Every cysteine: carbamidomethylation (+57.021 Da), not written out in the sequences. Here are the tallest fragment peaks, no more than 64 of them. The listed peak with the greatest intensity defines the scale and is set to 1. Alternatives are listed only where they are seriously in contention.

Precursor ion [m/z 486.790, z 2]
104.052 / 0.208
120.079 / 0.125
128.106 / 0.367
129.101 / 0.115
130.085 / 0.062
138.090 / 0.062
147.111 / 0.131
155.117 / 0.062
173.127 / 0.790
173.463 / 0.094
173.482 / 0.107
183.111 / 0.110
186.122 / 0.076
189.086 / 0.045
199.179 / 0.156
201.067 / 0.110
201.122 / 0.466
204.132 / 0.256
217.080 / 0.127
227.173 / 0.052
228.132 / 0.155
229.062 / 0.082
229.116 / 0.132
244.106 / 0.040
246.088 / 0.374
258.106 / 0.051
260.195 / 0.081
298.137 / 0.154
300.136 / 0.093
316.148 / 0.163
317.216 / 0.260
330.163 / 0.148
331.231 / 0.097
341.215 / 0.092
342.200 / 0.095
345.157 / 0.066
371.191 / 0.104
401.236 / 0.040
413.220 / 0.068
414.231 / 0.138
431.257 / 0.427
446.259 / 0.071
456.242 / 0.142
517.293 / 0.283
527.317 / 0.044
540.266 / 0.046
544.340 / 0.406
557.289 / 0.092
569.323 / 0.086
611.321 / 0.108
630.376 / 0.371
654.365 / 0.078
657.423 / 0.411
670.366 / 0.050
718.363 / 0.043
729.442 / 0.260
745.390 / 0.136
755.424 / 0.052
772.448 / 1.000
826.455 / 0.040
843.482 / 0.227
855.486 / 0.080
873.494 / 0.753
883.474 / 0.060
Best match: VTDLLNLGK (very strong, 99%)
Modifications: none; Monoisotopic mass: 971.5651 Da; Share of listed intensity explained: 63%; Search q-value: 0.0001; Observed mass: 971.565 Da; Order not fixed by the main ion series: none
Ions assigned:
| m/z | ion |
|---|---|
| 147.111 | y1 |
| 204.132 | y2 |
| 317.216 | y3 |
| 431.257 | y4 |
| 544.340 | y5 |
| 657.423 | y6 |
| 772.448 | y7 |
| 873.494 | y8 |
| 201.122 | b2 |
| 316.148 | b3 |
| 826.455 | b8 |
| 129.101 | y1-18 |
| 130.085 | y1-17 |
| 186.122 | y2-18 |
| 414.231 | y4-17 |
| 527.317 | y5-17 |
| 755.424 | y7-17 |
| 855.486 | y8-18 |
| 183.111 | b2-18 |
| 298.137 | b3-18 |
| 173.127 | a2 |
| 189.086 | internal-TD-28 |
| 199.179 | internal-LL-28 |
| 217.080 | internal-TD |
| 227.173 | internal-LL |
| 228.132 | internal-LN |
| 229.116 | internal-DL |
| 330.163 | internal-TDL |
| 341.215 | internal-LLN |
| 342.200 | internal-DLL |
| 456.242 | internal-DLLN |
Likely also present: MNVLADALK, charge 2, m/z 487.77; its peaks: b2 246.088, y2 260.195, y3 331.231, b3 345.157, y4 446.259, y5 517.293, y6 630.376, y7 729.442, y8 843.482

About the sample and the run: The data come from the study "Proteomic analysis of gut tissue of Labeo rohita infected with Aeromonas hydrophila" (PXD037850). Source organism: Labeo rohita. Experimental condition: material: intestine tissue; treatment: vehicle (PBS injection); time: 48 hours post infection. Digestion: trypsin. Instrument and fragmentation method: Orbitrap Fusion, HCD.